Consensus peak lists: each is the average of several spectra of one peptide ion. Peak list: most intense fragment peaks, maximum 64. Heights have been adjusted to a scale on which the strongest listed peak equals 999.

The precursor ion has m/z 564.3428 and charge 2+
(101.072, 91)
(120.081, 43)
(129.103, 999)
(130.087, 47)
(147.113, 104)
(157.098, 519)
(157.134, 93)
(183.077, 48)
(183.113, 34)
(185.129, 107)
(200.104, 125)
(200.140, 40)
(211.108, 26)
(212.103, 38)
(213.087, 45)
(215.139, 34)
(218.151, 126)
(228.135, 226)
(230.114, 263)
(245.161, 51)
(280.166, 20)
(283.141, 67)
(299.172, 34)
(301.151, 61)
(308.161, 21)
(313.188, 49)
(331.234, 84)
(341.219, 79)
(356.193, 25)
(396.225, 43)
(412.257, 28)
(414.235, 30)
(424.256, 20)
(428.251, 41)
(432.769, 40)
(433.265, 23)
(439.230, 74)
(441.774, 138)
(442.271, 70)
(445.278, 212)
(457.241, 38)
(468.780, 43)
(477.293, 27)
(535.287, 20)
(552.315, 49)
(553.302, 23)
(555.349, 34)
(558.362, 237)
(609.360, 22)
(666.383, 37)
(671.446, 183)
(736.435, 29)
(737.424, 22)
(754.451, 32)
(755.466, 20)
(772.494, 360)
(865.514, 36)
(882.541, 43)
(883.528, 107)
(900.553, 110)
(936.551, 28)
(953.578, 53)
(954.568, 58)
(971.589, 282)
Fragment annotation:
y1: 147.113
y2: 218.151
y3: 331.234
y4: 445.278
y5: 558.362
y6: 671.446
y7: 772.494
y8: 900.553
y9: 971.589
b1: 157.098
b2: 228.135
b3: 356.193
b4: 457.241
y1-NH3: 130.087
y4-NH3: 428.251
y7-NH3: 755.466
y8-H2O: 882.541
y8-NH3: 883.528
y8-H2O++: 441.774
y8-NH3++: 442.271
y9-H2O: 953.578
y9-NH3: 954.568
y9-H2O++: 477.293
b4-H2O: 439.230
b5-H2O: 552.315
b5-NH3: 553.302
b6-NH3: 666.383
a1: 129.103
a2: 200.140
int(LA-CO): 157.134
int(LA): 185.129
int(AQ): 200.104
int(QT-H2O): 212.103
int(TL): 215.139
int(QT): 230.114
int(AQT-H2O): 283.141
int(NLA): 299.172
int(AQT): 301.151
int(LLN): 341.219
int(LNLA): 412.257
int(AQTL): 414.235
Imm-Q: 101.072
Shortlist:
- [Carbamyl]-IAQTLLNLAK: high
Mods: carbamylation on the N-terminus | Theoretical neutral mass: 1126.6710 Da | Explained intensity: 88% | Cleavages seen: 9 of 9 | From protein: DNA-binding transcriptional dual regulator CRP (crp, P0ACJ8) | Order not shown by the fragments: none

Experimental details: Material from Escherichia coli was analysed. Peptides were fragmented with HCD.